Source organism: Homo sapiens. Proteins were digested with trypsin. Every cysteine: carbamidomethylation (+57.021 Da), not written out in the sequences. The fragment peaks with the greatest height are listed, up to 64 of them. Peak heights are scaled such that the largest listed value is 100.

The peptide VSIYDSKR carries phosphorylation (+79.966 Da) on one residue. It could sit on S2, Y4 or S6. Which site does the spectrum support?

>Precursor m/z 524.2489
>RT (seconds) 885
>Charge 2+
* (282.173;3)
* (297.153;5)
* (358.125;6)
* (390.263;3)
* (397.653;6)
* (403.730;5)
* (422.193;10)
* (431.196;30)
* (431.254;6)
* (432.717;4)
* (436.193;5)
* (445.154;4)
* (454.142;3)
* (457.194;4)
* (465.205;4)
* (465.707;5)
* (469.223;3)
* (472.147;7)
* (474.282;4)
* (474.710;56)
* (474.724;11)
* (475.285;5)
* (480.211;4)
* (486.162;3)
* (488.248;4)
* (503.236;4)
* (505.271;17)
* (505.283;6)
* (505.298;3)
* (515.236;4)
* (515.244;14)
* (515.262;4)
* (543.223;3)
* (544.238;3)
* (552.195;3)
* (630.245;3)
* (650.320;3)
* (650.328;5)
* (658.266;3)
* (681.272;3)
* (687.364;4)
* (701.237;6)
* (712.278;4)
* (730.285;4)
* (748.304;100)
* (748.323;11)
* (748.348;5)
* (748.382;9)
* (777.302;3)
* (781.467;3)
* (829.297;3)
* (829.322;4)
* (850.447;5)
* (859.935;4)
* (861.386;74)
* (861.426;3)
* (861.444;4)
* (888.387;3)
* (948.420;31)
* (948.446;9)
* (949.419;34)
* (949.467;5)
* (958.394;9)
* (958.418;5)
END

The ion evidence from y6^2 at 431.196, y5 at 748.304 and y6 at 861.386 matches a modified Y4 and not a modification on S2. Checked against y4 at 505.271 and b4 at 543.223: Y4 fits, no fit for S6. Modified at Y4: VSIY[Phospho]DSKR.

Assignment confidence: confident, 99%
Fragment annotation: y4 = 505.271 | y5 = 748.304 | y6 = 861.386 | y6^2 = 431.196 | y7 = 948.420 | y7^2 = 474.710 | b4 = 543.223 | y4-NH3 = 488.248 | y5-H2O = 730.285 | y6-H2O^2 = 422.193 | y7-H2O^2 = 465.707 | parent-H2O^2 = 515.244 | internal-IY[Phospho]D = 472.147 | y7 M+1 = 949.419